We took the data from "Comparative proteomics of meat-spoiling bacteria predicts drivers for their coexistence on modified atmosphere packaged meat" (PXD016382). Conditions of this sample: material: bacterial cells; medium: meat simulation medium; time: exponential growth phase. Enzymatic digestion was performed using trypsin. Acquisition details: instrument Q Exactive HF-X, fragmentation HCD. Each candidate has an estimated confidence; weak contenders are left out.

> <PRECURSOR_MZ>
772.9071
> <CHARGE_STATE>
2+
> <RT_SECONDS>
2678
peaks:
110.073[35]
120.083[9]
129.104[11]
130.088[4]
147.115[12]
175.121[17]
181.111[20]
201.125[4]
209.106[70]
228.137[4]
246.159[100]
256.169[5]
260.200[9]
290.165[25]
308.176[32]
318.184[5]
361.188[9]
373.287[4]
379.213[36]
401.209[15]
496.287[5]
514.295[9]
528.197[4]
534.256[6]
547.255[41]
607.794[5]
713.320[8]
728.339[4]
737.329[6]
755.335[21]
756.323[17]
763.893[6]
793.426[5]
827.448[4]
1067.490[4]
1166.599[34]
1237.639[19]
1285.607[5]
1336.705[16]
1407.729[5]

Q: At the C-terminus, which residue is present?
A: Lysine, K.

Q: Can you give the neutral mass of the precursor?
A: Mass (neutral) 1543.800 Da, computed as (m/z − 1.00728) × 2.

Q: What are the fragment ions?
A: 110.073 is imm(H), 120.083 is imm(F), 129.104 is y1-H2O, 130.088 is y1-NH3, 147.115 is y1, 181.111 is a2, 209.106 is b2, 260.200 is y2, 290.165 is b3-H2O, 308.176 is b3, 379.213 is b4, 534.256 is b10^2+, 607.794 is b11^2+, 763.893 is precursor-H2O^2+, 793.426 is y7, 1166.599 is y10, 1237.639 is y11, 1285.607 is b12, 1336.705 is y12

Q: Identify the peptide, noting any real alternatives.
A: HAVAPFESNNFAIK, 0.99

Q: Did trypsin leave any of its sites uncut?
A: None were missed.

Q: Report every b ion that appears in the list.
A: b2, b3, b4, b10, b11 and b12.

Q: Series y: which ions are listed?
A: y1, y2, y7, y10, y11 and y12.